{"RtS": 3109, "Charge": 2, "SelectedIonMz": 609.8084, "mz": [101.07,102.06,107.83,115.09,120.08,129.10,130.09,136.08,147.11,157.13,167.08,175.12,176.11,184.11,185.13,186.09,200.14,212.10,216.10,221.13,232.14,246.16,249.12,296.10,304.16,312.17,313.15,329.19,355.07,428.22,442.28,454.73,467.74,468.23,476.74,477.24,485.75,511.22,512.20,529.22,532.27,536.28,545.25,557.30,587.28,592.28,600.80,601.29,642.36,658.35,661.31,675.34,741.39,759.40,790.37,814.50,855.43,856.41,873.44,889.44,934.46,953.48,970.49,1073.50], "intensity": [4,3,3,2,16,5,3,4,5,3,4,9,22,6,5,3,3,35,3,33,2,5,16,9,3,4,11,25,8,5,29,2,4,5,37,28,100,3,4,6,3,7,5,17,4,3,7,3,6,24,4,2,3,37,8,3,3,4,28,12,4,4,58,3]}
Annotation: 175.12: y1, 232.14: y2, 329.19: y3, 442.28: y4, 557.30: y5, 658.35: y6, 759.40: y7, 873.44: y8, 970.49: y9, 485.75: y9^2, 536.28: y10^2, 249.12: b2, 312.17: y3-NH3, 741.39: y7-H2O, 855.43: y8-H2O, 856.41: y8-NH3, 428.22: y8-H2O^2, 476.74: y9-H2O^2, 477.24: y9-NH3^2, 221.13: a2, 600.80: precursor-H2O^2, 601.29: precursor-NH3^2, 184.11: internal PN-CO, 212.10: internal PN, 216.10: internal NT, 313.15: internal TPN, 529.22: internal PNTTD, 120.08: F immonium
Likeliest peptide: FTPNTTDLPGR
Conf.: 0.99
Intensity explained: 76%; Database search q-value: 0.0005; Species: Marchantia polymorpha

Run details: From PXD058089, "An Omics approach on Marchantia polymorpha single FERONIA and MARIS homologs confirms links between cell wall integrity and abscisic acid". Sample: Marchantia polymorpha. Conditions of this sample: run type: fraction series; material: thallus with rhizoids; pooled conditions: Tak-1, Tak-2, Mpfer-1, Mpmri-1; extract: strong cation exchange fractionation; fraction: SCX fraction 5. Protein digestion was performed with trypsin. Precursors were fragmented using HCD; instrument: Q Exactive Plus.